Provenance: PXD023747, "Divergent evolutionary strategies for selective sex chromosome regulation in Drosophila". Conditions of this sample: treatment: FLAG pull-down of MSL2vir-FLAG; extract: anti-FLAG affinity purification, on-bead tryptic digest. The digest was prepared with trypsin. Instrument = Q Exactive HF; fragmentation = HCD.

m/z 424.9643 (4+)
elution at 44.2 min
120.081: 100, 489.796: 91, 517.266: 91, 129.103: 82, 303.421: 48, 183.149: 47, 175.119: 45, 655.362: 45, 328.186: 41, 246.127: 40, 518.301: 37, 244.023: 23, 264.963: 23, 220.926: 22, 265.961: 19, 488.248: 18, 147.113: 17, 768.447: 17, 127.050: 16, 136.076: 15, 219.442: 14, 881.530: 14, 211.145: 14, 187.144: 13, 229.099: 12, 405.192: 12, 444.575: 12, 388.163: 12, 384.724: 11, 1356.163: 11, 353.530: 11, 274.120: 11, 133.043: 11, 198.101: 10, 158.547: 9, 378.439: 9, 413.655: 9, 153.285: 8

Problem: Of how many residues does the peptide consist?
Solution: A total of 14 residues.

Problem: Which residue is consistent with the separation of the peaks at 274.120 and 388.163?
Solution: The peaks are 114.043 apart, matching asparagine (N) with residue mass 114.043.

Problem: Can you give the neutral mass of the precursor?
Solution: That works out to 1695.828 Da: (m/z − 1.00728) × 4.

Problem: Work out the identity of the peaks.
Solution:
ion	m/z
y1	175.119
y4	518.301
y5	655.362
y5(2+)	328.186
y6	768.447
y6(2+)	384.724
y7	881.530
y8(2+)	489.796
b2	274.120
b3	388.163
a1	133.043
a2	246.127

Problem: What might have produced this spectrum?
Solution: C[+57.0215]INC[+57.0215]GNPILHQSKR (99%)

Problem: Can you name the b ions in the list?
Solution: b2 and b3.

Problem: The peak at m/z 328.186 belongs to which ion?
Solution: The peak at m/z 328.186 comes from y5(2+), that is, the last 5 residues (HQSKR), charge 2+.